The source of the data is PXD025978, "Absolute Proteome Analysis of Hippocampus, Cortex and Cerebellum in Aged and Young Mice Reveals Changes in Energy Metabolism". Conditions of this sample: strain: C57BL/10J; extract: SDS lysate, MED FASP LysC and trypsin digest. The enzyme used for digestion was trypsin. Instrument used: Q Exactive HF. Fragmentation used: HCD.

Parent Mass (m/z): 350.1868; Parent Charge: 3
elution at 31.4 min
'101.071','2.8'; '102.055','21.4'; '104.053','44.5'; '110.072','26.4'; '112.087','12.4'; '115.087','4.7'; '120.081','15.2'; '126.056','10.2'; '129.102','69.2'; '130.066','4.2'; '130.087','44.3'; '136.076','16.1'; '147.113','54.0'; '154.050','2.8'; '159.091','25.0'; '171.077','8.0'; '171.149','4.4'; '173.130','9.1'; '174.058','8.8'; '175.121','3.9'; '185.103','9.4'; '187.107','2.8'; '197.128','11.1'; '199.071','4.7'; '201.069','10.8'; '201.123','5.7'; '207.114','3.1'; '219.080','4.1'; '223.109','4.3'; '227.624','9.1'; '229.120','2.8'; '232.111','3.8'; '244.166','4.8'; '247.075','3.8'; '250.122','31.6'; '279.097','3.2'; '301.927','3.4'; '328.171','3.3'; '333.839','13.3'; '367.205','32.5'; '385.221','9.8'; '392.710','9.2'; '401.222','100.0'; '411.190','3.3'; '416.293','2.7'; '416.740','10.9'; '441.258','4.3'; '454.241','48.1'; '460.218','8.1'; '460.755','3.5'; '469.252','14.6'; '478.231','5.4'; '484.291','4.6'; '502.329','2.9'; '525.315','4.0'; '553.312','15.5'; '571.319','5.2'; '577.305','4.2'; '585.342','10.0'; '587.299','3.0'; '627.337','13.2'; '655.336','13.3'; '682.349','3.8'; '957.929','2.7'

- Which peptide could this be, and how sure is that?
  ESVRVEVCK (prob. 0.99)

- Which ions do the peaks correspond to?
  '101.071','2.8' [?]; '102.055','21.4' [a1]; '104.053','44.5' [?]; '110.072','26.4' [?]; '112.087','12.4' [imm R-NH3]; '115.087','4.7' [?]; '120.081','15.2' [?]; '126.056','10.2' [?]; '129.102','69.2' [y1-H2O]; '130.066','4.2' [?]; '130.087','44.3' [y1-NH3]; '136.076','16.1' [?]; '147.113','54.0' [y1]; '154.050','2.8' [?]; '159.091','25.0' [?]; '171.077','8.0' [?]; '171.149','4.4' [?]; '173.130','9.1' [?]; '174.058','8.8' [?]; '175.121','3.9' [?]; '185.103','9.4' [?]; '187.107','2.8' [?]; '197.128','11.1' [?]; '199.071','4.7' [b2-H2O]; '201.069','10.8' [?]; '201.123','5.7' [?]; '207.114','3.1' [?]; '219.080','4.1' [?]; '223.109','4.3' [?]; '227.624','9.1' [b4-H2O++]; '229.120','2.8' [?]; '232.111','3.8' [y2-H2O]; '244.166','4.8' [?]; '247.075','3.8' [?]; '250.122','31.6' [y2]; '279.097','3.2' [?]; '301.927','3.4' [?]; '328.171','3.3' [?]; '333.839','13.3' [?]; '367.205','32.5' [y6++]; '385.221','9.8' [internal RVE]; '392.710','9.2' [?]; '401.222','100.0' [?]; '411.190','3.3' [?]; '416.293','2.7' [?]; '416.740','10.9' [y7++]; '441.258','4.3' [?]; '454.241','48.1' [b4-H2O]; '460.218','8.1' [y4-H2O]; '460.755','3.5' [?]; '469.252','14.6' [?]; '478.231','5.4' [y4]; '484.291','4.6' [internal VRVE]; '502.329','2.9' [?]; '525.315','4.0' [?]; '553.312','15.5' [b5-H2O]; '571.319','5.2' [b5]; '577.305','4.2' [y5]; '585.342','10.0' [?]; '587.299','3.0' [?]; '627.337','13.2' [?]; '655.336','13.3' [?]; '682.349','3.8' [b6-H2O]; '957.929','2.7' [?]

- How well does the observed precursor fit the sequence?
  +0.3 ppm, based on a calculated m/z of 350.1867.

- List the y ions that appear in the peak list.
  y1, y2, y4, y5, y6 and y7.

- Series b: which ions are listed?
  b5.

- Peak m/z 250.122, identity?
  The signal at m/z 250.122 corresponds to y2, namely the last 2 residues (CK), charge 1+.